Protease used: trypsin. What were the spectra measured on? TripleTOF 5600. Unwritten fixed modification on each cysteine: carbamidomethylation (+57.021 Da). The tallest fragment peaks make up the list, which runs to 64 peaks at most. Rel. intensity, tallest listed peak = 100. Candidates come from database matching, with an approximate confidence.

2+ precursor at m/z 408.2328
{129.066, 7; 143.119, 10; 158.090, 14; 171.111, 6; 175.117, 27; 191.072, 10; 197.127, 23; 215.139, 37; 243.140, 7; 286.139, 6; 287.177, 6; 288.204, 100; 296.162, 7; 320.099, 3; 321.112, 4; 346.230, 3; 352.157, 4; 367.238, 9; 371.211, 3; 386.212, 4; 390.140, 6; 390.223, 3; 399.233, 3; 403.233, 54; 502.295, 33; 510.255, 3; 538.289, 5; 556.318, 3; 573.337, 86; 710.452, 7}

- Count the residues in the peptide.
  7 residues.

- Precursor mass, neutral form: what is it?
  814.451 Da, where the mass equals 2 times (m/z − 1.00728).

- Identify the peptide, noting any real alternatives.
  1) EIAVDLR: firm, 99%

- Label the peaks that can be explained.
  - internal AV-CO, 143.119
- y1-NH3+, 158.090
- internal AV, 171.111
- y1+, 175.117
- a2+, 215.139
- y4-NH3++, 243.140
- internal AVD, 286.139
- y5++, 287.177
- y2+, 288.204
- b3-H2O+, 296.162
- precursor-H2O++, 399.233
- y3+, 403.233
- y4+, 502.295
- b5-H2O+, 510.255
- y5-NH3+, 556.318
- y5+, 573.337